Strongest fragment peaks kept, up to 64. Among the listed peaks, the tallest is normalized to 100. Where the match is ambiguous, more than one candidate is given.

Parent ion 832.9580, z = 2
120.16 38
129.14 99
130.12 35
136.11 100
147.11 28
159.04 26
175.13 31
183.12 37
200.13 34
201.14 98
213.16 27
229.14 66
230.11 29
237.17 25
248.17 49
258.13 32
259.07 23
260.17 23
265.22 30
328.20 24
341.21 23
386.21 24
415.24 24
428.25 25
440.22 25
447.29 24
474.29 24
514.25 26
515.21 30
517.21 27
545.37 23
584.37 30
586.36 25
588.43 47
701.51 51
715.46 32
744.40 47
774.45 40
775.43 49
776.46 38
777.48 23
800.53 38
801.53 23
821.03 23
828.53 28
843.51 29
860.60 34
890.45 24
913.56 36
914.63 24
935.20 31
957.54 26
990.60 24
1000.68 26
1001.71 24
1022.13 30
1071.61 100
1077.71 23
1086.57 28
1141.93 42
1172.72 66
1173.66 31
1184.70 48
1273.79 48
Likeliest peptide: DIYTGDSLVINLITK, 99%
Modifications: none; Formula: C75H125N17O25; Precursor mass error: -1.1 ppm; Matched intensity: 40%; Bonds covered: 12 of 14; Taxon: Exaiptasia diaphana; Precursor neutral mass: 1663.901 Da; Residues the ladder does not order: G5-D6
Matched peaks: 136.11 imm Y, 129.14 y1-H2O, 201.14 a2, 1172.72 y11, 229.14 b2, 701.51 y6, 775.43 y14^2+, 248.17 y2, 1273.79 y12, 588.43 y5, 800.53 y7, 913.56 y8, 1173.66 y11 M+1, 147.11 y1, 1000.68 y9, 474.29 y4, 914.63 y8 M+1, 801.53 y7 M+1, 1077.71 b10

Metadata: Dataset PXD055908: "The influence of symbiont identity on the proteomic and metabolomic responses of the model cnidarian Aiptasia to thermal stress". The sample is from Exaiptasia diaphana. The sample: material: host tissue fraction (symbionts removed). Digestion was done with trypsin. Run on Orbitrap Fusion Lumos, fragmented with HCD. Expect fragment mass errors of up to 0.5 m/z.